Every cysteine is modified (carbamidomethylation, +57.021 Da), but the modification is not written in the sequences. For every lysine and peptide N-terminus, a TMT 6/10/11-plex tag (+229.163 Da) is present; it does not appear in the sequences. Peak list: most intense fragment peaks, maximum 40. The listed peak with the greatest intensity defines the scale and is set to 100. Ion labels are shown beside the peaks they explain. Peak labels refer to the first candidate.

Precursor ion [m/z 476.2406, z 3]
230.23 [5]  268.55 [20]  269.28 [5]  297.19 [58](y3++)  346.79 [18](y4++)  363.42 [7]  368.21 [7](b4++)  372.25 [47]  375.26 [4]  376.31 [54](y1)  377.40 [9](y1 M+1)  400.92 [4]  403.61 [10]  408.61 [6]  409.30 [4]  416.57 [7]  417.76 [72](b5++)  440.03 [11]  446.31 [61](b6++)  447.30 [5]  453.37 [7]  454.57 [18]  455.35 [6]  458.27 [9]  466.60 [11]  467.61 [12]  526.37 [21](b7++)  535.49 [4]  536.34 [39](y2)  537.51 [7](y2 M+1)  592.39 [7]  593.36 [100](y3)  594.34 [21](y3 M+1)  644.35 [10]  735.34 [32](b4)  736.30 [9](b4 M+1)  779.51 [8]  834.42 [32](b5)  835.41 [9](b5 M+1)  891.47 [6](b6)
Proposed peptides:
- TEDCVGCK | 99%
PTMs: only the fixed ones
Precursor error: +0.1 ppm
Matched intensity: 71%
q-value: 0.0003
Protein: Photosystem I iron-sulfur center (psaC, Q31QV2)
Organism: Synechococcus elongatus
Neutral mass: 1425.700 Da

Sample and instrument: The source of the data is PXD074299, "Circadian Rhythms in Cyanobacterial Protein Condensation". Source species: Synechococcus elongatus PCC 7942 = FACHB-805. Sample conditions: strain: PCC 7942; time: dawn; extract: insoluble pellet fraction. Digest: trypsin. Fragmentation was carried out by CID, with Orbitrap Fusion Lumos as the instrument. Fragment masses are of low resolution, good to about 0.5 m/z.